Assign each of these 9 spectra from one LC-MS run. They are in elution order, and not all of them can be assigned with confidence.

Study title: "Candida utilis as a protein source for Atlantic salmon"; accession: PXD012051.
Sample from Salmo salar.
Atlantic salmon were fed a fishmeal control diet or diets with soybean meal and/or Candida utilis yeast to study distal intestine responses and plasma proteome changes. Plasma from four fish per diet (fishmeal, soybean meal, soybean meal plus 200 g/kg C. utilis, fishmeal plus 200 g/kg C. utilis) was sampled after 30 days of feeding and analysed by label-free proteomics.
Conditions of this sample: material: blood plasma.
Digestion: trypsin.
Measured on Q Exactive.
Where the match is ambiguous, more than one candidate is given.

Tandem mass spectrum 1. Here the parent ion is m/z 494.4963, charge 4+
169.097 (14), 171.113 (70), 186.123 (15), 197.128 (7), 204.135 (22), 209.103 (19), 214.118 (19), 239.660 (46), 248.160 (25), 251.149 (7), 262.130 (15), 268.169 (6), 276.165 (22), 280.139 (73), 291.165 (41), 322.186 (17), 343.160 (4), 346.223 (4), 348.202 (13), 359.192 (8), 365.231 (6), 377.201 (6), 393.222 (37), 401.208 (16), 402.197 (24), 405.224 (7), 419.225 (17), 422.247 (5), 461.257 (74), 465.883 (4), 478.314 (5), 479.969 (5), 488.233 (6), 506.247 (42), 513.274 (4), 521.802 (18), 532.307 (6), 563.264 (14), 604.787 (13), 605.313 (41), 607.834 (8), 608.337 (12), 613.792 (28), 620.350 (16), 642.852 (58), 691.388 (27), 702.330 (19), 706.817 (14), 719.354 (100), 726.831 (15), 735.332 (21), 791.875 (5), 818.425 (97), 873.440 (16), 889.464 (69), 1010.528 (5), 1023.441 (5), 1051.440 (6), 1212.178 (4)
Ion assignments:
204.135  y2
291.165  y3
419.225  y4
532.307  y5
873.440  y8
563.264  y10(2+)
613.792  y11(2+)
706.817  y13(2+)
735.332  y14(2+)
791.875  y15(2+)
280.139  b3
393.222  b4
620.350  b7
186.123  y2-18
402.197  y4-17
604.787  y11-18(2+)
262.130  b3-18
365.231  a4
322.186  int. AHL
Best match: AAHLLGGETDHSH(ox)TLQSGK
How sure: 70%
Other possibilities: something else 30%

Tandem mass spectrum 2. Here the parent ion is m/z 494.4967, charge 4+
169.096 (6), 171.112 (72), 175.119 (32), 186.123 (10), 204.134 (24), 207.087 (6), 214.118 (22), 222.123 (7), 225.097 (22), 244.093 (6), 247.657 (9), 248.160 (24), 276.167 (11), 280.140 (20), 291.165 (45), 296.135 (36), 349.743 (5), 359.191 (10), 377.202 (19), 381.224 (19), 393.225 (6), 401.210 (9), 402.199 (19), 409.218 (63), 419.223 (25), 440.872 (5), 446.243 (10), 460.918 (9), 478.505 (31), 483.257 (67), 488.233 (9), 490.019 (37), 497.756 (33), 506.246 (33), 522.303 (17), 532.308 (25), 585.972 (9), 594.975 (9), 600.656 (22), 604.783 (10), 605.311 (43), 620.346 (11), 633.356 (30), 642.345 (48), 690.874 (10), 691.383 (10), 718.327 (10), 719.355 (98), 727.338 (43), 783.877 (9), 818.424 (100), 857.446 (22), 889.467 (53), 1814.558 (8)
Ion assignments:
204.134  y2
291.165  y3
419.223  y4
532.308  y5
633.356  y6
857.446  y8
497.756  y9(2+)
727.338  y14(2+)
783.877  y15(2+)
296.135  b3
409.218  b4
522.303  b5
186.123  y2-18
401.210  y4-18
402.199  y4-17
718.327  y14-18(2+)
381.224  a4
244.093  int. GGE
Best match: AAH(ox)LLGGETDHSHTLQSGK
How sure: 70%
Other possibilities: something else 30%

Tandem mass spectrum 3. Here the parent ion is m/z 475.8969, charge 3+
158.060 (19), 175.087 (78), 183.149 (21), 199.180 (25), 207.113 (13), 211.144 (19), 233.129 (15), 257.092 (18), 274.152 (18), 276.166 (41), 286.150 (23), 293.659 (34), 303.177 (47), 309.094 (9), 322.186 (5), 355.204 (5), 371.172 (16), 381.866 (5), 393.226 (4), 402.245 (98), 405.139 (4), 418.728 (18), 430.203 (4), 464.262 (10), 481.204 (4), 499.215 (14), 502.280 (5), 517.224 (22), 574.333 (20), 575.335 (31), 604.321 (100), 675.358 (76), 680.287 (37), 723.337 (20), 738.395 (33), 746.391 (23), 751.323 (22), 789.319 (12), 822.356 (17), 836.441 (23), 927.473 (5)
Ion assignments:
303.177  y2
402.245  y3
604.321  y4
675.358  y5
746.391  y6
517.224  b5
680.287  b6
751.323  b7
822.356  b8
286.150  y2-17
499.215  b5-18
Best match: KEDGSYAAW(ox)VQR
How sure: 90%
Precursor mass error: +0.3 ppm | Residues the ladder does not order: K1-S5, Q11-R12

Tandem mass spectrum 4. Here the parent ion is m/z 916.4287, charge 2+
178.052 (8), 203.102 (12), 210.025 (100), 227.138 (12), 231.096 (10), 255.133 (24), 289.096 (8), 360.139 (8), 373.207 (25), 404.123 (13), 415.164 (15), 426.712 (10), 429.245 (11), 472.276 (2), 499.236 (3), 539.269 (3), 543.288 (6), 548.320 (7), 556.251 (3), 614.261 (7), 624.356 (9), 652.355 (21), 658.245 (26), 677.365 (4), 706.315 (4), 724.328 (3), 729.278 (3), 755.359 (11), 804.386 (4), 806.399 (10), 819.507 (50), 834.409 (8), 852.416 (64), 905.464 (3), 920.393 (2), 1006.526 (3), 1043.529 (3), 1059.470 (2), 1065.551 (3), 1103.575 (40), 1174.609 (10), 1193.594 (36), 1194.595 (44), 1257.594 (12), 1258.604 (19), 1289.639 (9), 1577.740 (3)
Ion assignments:
548.320  y4
677.365  y5
806.399  y6
905.464  y7
1006.526  y8
1103.575  y9
1174.609  y10
1289.639  y11
1577.740  y13
255.133  b2
415.164  b3
658.245  b5
729.278  b6
543.288  y9-18(2+)
227.138  a2
404.123  int. DC(cam)Q
Best match: (+26)-IDC(cam)QDAPTVEEC(cam)IKK
How sure: 90%
Precursor mass error: -3.5 ppm | Residues the ladder does not order: I1-D2, C12-K15

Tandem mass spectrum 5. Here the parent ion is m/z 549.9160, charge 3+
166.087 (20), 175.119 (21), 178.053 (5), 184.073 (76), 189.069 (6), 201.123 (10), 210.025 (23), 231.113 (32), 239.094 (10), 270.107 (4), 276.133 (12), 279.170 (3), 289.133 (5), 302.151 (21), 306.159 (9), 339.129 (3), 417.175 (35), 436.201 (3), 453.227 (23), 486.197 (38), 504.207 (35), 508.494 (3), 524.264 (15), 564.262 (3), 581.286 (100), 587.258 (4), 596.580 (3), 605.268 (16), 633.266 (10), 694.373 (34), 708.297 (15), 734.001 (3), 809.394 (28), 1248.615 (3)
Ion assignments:
175.119  y1
306.159  y2
453.227  y3
524.264  y4
581.286  y5
694.373  y6
809.394  y7
231.113  b2
302.151  b3
417.175  b4
504.207  b5
708.297  b7
289.133  y2-17
436.201  y3-17
564.262  y5-17
486.197  b5-18
633.266  b6-18
189.069  int. GM
276.133  int. GAF
Best match: (+26)-FGADSFGMDLGAFMR
How sure: 90%
Precursor mass error: +2.4 ppm | Taxon: Salmo salar | Residues the ladder does not order: F1-G2, F6-G7

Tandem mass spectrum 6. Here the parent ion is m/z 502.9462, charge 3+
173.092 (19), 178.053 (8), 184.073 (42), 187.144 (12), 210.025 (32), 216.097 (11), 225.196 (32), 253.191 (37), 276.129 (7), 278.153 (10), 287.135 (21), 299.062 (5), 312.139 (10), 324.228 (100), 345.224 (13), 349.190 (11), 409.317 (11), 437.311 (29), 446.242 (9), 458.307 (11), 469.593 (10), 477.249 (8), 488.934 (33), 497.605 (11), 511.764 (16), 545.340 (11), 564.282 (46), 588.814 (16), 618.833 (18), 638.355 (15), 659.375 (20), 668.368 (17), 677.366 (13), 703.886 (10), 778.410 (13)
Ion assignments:
278.153  y2
349.190  y3
477.249  y4
564.282  y5
677.366  y6
778.410  y7
253.191  b2
324.228  b3
437.311  b4
225.196  a2
409.317  a4
216.097  int. SQ
287.135  int. SQA
Best match: (+26)-LLALYETISQAMK
How sure: 90%
Precursor mass error: +0.3 ppm | Residues the ladder does not order: L1-L2, Y5-E6, M12-K13

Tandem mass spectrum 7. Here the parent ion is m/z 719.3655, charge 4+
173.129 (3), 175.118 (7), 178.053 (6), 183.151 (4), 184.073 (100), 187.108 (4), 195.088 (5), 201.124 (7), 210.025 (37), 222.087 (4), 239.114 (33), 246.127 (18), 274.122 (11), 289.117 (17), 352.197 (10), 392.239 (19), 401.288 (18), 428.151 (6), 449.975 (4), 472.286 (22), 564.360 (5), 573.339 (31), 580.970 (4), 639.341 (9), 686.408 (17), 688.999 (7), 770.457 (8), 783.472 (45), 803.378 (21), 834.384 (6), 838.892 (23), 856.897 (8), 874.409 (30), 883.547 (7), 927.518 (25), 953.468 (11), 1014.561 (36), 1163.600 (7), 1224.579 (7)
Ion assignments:
175.118  y1
401.288  y3
573.339  y5
783.472  y7
392.239  y7(2+)
927.518  y9
1014.561  y10
239.114  b2
352.197  b3
639.341  b6
953.468  b9
803.378  b15(2+)
838.892  b16(2+)
874.409  b17(2+)
173.129  int. IS-28
187.108  int. SV
201.124  int. IS
Best match: THISVTGEQLASTIEAAISGSPLGDLLR plus a calcium ion in place of two protons (+37.947 Da), site not determined
How sure: 90%
Taxon: Salmo salar

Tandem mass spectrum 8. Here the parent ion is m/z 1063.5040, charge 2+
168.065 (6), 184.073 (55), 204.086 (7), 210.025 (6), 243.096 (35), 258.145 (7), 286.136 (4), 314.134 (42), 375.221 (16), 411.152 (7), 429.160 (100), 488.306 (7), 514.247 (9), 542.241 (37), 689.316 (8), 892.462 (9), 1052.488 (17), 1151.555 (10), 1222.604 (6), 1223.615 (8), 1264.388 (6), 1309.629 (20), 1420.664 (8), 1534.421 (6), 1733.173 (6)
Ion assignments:
375.221  y3
488.306  y4
892.462  y8
1052.488  y9
1151.555  y10
1222.604  y11
1309.629  y12
243.096  b2
314.134  b3
429.160  b4
542.241  b5
689.316  b6
258.145  y2-18
1420.664  y13-17
411.152  b4-18
286.136  a3
514.247  a5
1223.615  y11 13C
Best match: (fo)-DVADLFQSAVC(cam)SSETLVEK
How sure: 90%
Precursor mass error: +2.3 ppm | Residues the ladder does not order: D1-V2, S12-T15, V17-K19

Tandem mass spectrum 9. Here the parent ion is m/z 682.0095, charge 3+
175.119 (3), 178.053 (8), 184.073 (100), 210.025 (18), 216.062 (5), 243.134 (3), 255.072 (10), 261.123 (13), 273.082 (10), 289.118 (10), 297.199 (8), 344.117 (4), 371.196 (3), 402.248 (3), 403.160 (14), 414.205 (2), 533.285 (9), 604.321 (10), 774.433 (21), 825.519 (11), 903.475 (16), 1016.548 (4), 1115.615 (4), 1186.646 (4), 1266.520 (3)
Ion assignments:
175.119  y1
402.248  y3
533.285  y4
604.321  y5
774.433  y7
903.475  y8
1016.548  y9
1115.615  y10
1186.646  y11
216.062  b2
273.082  b3
344.117  b4
255.072  b3-18
Best match: (carb)-DGGATDINAAVLEGIAMLNR
How sure: 85%
Other possibilities: something else 15%
Precursor mass error: +0.6 ppm | Taxon: Salmo salar | Residues the ladder does not order: D1-G2, T5-A9, G14-I15, L18-N19